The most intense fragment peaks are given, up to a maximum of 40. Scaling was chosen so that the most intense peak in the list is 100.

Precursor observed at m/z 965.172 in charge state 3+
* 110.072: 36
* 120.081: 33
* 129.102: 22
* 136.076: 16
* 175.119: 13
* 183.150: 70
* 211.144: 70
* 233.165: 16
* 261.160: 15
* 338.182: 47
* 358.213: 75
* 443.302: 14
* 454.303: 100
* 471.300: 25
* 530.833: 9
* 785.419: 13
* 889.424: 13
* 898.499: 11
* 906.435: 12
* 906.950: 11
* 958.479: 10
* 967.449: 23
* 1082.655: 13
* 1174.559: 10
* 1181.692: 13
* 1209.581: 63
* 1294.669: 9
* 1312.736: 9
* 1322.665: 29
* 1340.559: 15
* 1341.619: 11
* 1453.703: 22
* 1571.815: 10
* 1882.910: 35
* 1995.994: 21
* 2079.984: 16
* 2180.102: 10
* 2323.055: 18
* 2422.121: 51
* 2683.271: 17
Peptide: SGALRDMVQNHIMQMVALLAMEPPIK
Posterior probability: 90%
Monoisotopic mass: 2892.4846 Da
Matched intensity: 41%
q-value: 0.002
Source protein: Glucose-6-phosphate 1-dehydrogenase (zwf, P54547)
Location: 231-256
Neutral mass: 2892.494 Da
Identified fragments: 110.072 is immonium H, 129.102 is y1-H2O, 454.303 is y4, 785.419 is y7, 898.499 is y8, 906.435 is b16(2+), 958.479 is b9, 1181.692 is y11, 1209.581 is b11, 1294.669 is a12, 1312.736 is y12, 1322.665 is b12, 1453.703 is b13, 1882.910 is b17, 1995.994 is b18, 2180.102 is b20

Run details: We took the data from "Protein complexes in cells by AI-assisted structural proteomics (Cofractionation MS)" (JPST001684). The sample under study is from Bacillus subtilis subsp. subtilis str. 168. Recorded for this sample: strain: 168. Proteins were cut into peptides with trypsin. Instrument | Q Exactive.